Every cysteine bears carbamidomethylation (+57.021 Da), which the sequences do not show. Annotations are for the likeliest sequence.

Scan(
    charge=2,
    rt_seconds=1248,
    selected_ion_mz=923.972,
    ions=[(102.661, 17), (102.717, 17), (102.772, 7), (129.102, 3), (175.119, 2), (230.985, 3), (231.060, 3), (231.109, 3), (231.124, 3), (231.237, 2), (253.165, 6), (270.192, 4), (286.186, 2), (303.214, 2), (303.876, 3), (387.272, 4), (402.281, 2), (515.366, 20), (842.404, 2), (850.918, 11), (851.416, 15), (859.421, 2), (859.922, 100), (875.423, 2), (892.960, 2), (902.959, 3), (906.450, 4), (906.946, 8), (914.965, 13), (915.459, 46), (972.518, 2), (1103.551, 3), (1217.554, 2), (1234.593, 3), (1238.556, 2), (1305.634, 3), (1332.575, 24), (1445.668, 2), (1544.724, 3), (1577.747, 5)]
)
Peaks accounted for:
* 129.10 = y1-H2O
* 253.17 = b2-NH3
* 270.19 = b2
* 286.19 = y2-NH3
* 303.21 = y2
* 402.28 = y3
* 515.37 = y4
* 842.40 = b15-NH3^2
* 850.92 = b15^2
* 851.42 = b15^2 isotope
* 875.42 = b8
* 914.97 = p-H2O^2
* 915.46 = p-NH3^2
* 972.52 = y8
* 1103.55 = y9
* 1217.55 = b11
* 1234.59 = y10
* 1305.63 = y11
* 1332.58 = b12
* 1445.67 = b13
* 1544.72 = b14
* 1577.75 = y14
Possible sequences:
1) LRASNAMMNNNDLVRK (almost certain, 99%)
Bonds covered: 10 of 15
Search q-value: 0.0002
Protein match: Tropomodulin-1 (TMOD1, P28289)
Protein's organism: Homo sapiens
Neutral mass: 1845.929 Da
Stretches of unproven order: L1-R2, A3-N5

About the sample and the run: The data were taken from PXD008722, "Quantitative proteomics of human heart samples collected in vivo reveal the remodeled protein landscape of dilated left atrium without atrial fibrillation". The material is from Homo sapiens. Peptides were produced with trypsin as the protease. Precursors were fragmented using HCD; instrument: Q Exactive.